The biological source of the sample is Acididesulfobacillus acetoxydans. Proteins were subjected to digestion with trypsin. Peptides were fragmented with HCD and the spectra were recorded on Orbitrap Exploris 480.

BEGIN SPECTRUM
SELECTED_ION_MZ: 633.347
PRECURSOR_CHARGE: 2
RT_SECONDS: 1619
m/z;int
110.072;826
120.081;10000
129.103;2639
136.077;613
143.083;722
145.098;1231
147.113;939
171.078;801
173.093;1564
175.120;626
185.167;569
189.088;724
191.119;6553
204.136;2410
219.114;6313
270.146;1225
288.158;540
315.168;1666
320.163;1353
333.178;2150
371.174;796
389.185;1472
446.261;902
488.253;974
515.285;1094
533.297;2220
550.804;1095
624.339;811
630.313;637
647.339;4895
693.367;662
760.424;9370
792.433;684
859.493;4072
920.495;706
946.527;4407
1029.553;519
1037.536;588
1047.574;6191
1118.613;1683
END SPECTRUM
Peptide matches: {"FATSVLNSIEGK": 0.99}
Modifications: none; Formula: C56H92N14O19; Theoretical neutral mass: 1264.6663 Da; Bond coverage: 11 of 11; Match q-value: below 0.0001; From protein: Threonine synthase (DEACI_1402, A0A8S0WN63); Location: 426-437; Order taken from the database: none
Fragment assignments: y1 at 147.113, y2 at 204.136, y3 at 333.178, y4 at 446.261, y5 at 533.297, y6 at 647.339, y7 at 760.424, y8 at 859.493, y9 at 946.527, y10 at 1047.574, y11 at 1118.613, b2 at 219.114, b3 at 320.163, y1-H2O at 129.103, y3-H2O at 315.168, y5-H2O at 515.285, y6-NH3 at 630.313, y11-H2O++ at 550.804, b4-H2O at 389.185, b5-H2O at 488.253, a2 at 191.119, parent-H2O++ at 624.339, internal-AT-CO at 145.098, internal-TS-H2O at 171.078, internal-AT at 173.093, internal-TS at 189.088, internal-TSV-H2O at 270.146, internal-TSV at 288.158, immonium F at 120.081